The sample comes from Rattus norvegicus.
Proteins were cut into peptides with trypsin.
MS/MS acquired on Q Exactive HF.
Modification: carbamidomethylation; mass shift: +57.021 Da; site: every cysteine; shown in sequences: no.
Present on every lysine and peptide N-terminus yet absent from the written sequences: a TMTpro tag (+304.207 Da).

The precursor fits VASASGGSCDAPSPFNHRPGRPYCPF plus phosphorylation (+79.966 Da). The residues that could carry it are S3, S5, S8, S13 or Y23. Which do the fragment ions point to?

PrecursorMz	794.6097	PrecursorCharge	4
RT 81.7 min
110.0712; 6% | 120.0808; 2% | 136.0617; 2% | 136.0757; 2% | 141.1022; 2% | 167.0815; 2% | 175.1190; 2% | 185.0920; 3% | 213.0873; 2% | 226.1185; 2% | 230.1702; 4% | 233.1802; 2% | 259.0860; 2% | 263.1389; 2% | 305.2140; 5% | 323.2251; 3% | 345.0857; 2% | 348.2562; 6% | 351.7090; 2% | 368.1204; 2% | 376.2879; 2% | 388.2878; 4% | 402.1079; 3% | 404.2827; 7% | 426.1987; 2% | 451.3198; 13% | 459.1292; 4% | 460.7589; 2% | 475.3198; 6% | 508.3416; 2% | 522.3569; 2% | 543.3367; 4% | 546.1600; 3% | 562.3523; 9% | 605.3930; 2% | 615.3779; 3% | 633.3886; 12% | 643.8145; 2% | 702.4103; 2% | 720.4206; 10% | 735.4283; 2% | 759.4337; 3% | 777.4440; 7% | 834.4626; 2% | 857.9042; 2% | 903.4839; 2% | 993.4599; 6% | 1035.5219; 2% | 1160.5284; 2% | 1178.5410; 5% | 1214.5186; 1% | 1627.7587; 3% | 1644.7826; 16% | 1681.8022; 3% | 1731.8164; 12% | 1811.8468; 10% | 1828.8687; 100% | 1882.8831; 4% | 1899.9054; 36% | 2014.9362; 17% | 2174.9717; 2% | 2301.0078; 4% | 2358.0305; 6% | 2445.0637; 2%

The peptide is VASASGGS(ph)CDAPSPFNHRPGRPYCPF; the site is S8. Looking at b5 at 720.4206, b6 at 777.4440 and b7 at 834.4626, the match is with S8, not with S5. Putting the modification on S8 matches b3 at 562.3523, b4 at 633.3886 and b5 at 720.4206; putting it on S3 does not. With the modification on S8 there is a fit to y15 at 1828.8687, y16 at 1899.9054 and y17 at 2014.9362; with it on S13 there is not.

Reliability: 0.99
Ions assigned: 110.0712 is Imm-H, 120.0808 is Imm-F, 136.0757 is Imm-Y, 167.0815 is int PS-18, 185.0920 is int PS, 263.1389 is y2, 305.2140 is cleaved tag, 376.2879 is a1, 404.2827 is b1, 475.3198 is b2, 562.3523 is b3, 605.3930 is a4, 615.3779 is b4-18, 633.3886 is b4, 643.8145 is y10^2+, 702.4103 is b5-18, 720.4206 is b5, 759.4337 is b6-18, 777.4440 is b6, 834.4626 is b7, 857.9042 is y14-17^2+, 903.4839 is b8-98, 993.4599 is y8, 1178.5410 is b10-98, 1627.7587 is y13-17, 1644.7826 is y13, 1731.8164 is y14, 1811.8468 is y15-17, 1828.8687 is y15, 1882.8831 is y16-17, 1899.9054 is y16, 2014.9362 is y17, 2174.9717 is y18, 2301.0078 is y20-98, 2358.0305 is y21-98, 2445.0637 is y22-98